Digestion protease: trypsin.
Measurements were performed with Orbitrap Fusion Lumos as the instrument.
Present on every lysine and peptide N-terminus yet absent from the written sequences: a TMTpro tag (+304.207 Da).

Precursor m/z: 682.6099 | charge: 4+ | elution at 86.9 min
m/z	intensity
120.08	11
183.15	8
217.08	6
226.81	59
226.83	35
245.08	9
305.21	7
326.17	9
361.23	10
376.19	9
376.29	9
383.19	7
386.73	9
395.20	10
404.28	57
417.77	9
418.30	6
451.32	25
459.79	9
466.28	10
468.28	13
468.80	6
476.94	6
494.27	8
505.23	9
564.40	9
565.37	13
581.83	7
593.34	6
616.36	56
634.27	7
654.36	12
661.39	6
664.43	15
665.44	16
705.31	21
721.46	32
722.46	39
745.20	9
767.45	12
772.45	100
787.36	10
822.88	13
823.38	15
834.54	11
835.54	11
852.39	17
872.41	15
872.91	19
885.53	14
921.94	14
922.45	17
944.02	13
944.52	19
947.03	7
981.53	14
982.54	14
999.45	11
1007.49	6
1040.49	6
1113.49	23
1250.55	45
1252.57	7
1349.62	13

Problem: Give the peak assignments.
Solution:
ion	m/z
y3 +SNR	376.19
y4 +E	505.23
y5 +E	634.27
y6 +A	705.31
y7 +F	852.39
y8 +F	999.45
y9 +N	1113.49
y10 +H	1250.55
y11 +V	1349.62
y13^2+ +SH	787.36
y14^2+ +A	822.88
y15^2+ +V	872.41
y16^2+ +V	921.94
b1 +V	404.28
b3 +PD	616.36
b5 +VG	772.45
b6 +I	885.53
a1	376.29
internal ES	217.08
internal VASH	395.20
immonium F	120.08
intact tag	305.21
y14^2+ iso1	823.38
y15^2+ iso1	872.91
y16^2+ iso1	922.45

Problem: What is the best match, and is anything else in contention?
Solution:
#1 VPDVGIVVASHVHNFFAEESNR, 99%